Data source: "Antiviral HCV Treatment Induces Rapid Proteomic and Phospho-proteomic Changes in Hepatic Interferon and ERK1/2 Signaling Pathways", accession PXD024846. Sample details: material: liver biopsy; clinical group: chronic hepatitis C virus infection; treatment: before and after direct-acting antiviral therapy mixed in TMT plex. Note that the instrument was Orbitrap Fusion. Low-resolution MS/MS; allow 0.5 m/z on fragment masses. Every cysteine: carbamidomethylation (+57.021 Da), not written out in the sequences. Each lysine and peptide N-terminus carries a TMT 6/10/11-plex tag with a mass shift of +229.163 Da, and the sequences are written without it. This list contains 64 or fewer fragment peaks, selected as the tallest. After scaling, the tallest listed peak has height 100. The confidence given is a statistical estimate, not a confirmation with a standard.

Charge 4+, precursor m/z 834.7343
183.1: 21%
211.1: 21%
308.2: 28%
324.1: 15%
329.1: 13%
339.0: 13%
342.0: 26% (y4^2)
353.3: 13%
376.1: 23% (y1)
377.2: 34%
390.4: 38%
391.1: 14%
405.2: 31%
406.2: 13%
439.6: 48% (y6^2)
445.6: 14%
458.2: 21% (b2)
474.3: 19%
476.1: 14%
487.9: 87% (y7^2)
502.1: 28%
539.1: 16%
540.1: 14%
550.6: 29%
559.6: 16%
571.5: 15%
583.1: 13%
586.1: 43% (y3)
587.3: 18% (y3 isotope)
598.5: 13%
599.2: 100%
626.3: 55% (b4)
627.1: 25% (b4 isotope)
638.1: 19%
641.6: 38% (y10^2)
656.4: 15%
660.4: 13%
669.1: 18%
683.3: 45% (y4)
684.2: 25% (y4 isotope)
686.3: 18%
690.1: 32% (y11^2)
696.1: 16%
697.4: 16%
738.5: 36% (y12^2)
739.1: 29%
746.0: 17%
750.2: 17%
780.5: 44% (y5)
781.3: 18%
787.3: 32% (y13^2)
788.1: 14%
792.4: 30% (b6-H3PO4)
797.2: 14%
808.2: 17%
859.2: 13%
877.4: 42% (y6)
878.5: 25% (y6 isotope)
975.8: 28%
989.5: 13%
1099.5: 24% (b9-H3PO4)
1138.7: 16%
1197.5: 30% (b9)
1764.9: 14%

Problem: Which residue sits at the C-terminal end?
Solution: Lysine, written K.

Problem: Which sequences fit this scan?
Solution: DIPAPS[Phospho]PPLPLLSGVPPPPPLPPPPPIK, secure, 99%